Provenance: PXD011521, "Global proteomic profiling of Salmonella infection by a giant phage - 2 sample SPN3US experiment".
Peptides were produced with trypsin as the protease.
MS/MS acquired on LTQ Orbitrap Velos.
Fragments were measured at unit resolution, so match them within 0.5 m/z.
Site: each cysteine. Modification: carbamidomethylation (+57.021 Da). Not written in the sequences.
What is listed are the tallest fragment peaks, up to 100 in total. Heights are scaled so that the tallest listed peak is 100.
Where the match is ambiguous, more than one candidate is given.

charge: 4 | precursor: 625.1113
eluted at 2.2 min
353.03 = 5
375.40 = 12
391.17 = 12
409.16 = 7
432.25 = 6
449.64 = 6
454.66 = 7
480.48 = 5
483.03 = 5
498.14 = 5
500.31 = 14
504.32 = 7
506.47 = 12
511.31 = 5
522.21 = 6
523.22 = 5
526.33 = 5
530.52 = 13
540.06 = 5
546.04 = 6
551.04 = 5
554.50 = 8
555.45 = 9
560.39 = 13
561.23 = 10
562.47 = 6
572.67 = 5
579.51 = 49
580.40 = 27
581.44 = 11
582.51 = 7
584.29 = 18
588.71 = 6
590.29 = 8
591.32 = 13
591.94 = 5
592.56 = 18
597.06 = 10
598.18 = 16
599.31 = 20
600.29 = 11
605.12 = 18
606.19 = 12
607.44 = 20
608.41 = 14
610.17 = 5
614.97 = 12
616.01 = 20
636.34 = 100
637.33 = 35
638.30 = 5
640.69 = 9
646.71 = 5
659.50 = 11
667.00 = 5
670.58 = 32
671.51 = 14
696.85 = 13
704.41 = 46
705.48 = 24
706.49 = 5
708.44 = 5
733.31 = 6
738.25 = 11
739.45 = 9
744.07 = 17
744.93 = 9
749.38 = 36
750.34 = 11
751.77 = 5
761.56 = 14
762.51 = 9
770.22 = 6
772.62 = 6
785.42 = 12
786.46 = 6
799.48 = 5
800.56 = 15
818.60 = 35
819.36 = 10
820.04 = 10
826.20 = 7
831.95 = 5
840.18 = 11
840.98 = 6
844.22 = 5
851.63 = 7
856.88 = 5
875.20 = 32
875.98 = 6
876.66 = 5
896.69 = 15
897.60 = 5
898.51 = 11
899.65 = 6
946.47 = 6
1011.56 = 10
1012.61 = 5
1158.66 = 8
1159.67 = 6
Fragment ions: y3 +DFK (409.16), y4 +I (522.21), y5 +G (579.51), y6 +G (636.34), y7 +I (749.38), y7++ (375.40), y13++ (670.58), y14++ +M(+15.99) (744.07), y15++ +I (800.56), b5 (500.31), b6 +V (599.31), b8 +AD (785.42), b9 +I (898.51), b10 +I (1011.56), b11 +M(+15.99) (1158.66), b16++ (818.60), b17++ +L (875.20), y3-H2O (391.17), y4-H2O (504.32), y6 isotope (637.33), y7 isotope (750.34), b8 isotope (786.46), b9 isotope (899.65), b10 isotope (1012.61), b11 isotope (1159.67)
Suggested sequence: IVSSLVADIIM(+15.99)PPLGLLIGGIDFK
Conf.: confident
Competing matches: nothing close
Elemental formula: C117H197N25O32S; Error: -4.6 ppm; Explained intensity: 41%; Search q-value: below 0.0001; Observed mass: 2496.416 Da; Stretches of unproven order: I1-L5, A7-D8, P12-L16, D22-K24